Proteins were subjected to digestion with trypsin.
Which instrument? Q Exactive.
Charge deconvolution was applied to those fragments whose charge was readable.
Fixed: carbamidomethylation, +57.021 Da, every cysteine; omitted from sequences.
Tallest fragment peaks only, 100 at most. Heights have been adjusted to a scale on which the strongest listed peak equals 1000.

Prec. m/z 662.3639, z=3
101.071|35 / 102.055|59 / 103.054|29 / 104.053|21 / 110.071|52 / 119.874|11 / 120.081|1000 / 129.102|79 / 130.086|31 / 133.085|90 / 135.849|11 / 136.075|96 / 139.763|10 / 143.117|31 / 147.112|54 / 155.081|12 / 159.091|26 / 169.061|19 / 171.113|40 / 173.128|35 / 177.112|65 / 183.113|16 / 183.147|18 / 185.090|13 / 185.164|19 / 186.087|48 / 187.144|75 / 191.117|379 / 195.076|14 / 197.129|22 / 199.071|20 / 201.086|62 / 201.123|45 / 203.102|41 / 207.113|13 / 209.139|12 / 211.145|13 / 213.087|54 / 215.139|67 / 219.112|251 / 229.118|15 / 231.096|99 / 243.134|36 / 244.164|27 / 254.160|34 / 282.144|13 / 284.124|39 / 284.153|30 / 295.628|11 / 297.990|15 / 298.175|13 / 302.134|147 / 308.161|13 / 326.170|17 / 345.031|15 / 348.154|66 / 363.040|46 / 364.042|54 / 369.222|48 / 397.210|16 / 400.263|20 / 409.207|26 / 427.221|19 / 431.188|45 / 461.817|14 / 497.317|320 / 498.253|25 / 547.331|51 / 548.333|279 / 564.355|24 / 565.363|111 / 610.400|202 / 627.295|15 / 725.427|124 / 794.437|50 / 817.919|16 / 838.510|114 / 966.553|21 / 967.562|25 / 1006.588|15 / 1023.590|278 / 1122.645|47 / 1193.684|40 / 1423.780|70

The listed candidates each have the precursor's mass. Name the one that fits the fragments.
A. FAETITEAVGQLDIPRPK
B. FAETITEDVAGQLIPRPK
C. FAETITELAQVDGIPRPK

A, FAETITEAVGQLDIPRPK. The b and y ions that match come to 12 for A, 9 for B and 9 for C.

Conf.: secure, 99%
Peaks accounted for: [(120.081, "imm. F"), (191.117, "a2"), (497.317, "y4"), (1023.590, "y9"), (219.112, "b2"), (610.400, "y5"), (302.134, "internal AET"), (725.427, "y6"), (838.510, "y7"), (231.096, "internal ET"), (129.102, "y1-H2O"), (187.144, "internal TI-CO"), (1423.780, "y13"), (215.139, "internal TI"), (348.154, "b3"), (201.086, "internal AE"), (102.055, "imm. E"), (213.087, "internal ET-H2O"), (147.112, "y1"), (186.087, "internal GQ"), (431.188, "b4-H2O"), (201.123, "internal LD-CO"), (203.102, "internal ET-CO"), (1193.684, "y11"), (171.113, "internal AV"), (284.124, "internal AET-H2O"), (101.071, "imm. Q"), (254.160, "internal PR"), (130.086, "y1-NH3"), (143.117, "internal AV-CO"), (244.164, "y2"), (197.129, "internal TI-H2O"), (400.263, "y3"), (183.147, "internal IP-CO"), (326.170, "internal DIP"), (229.118, "internal LD"), (211.145, "internal IP")]